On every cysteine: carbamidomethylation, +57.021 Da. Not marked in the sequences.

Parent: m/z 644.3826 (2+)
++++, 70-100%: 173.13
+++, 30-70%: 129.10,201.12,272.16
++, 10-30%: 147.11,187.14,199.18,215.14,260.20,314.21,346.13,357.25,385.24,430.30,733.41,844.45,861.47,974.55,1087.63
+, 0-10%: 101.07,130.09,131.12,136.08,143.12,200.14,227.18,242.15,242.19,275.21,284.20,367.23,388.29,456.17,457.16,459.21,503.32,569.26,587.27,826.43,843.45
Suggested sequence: SIILQTEDLKK, very high
Mods: none; Formula: C57H102N14O19; Monoisotopic mass: 1286.7446 Da; Precursor mass error: +4.7 ppm; Protein: ABC transporter ATP-binding protein (FUT82_10525, A0A0B7GYV7); Protein positions: 2-12; Measured neutral mass: 1286.751 Da; Stretches of unproven order: S1-I2, T6-E7
Fragment ions: 147.11 = y1 | 275.21 = y2 | 388.29 = y3 | 503.32 = y4 | 733.41 = y6 | 861.47 = y7 | 974.55 = y8 | 1087.63 = y9 | 201.12 = b2 | 314.21 = b3 | 129.10 = y1-H2O | 130.09 = y1-NH3 | 843.45 = y7-H2O | 844.45 = y7-NH3 | 173.13 = a2 | 199.18 = internal II-CO | 227.18 = internal II | 242.15 = internal LQ | 242.19 = internal LK | 346.13 = internal TED | 459.21 = internal TEDL | 101.07 = Q immonium

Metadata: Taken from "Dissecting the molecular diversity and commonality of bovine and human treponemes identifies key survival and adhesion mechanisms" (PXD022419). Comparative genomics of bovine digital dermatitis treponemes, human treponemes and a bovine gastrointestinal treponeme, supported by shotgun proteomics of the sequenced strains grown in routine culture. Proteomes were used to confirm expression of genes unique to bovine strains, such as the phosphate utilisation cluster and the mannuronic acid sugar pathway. Experimental condition: material: cell pellet. The protease here was trypsin. The experiment used Q Exactive as its mass spectrometer.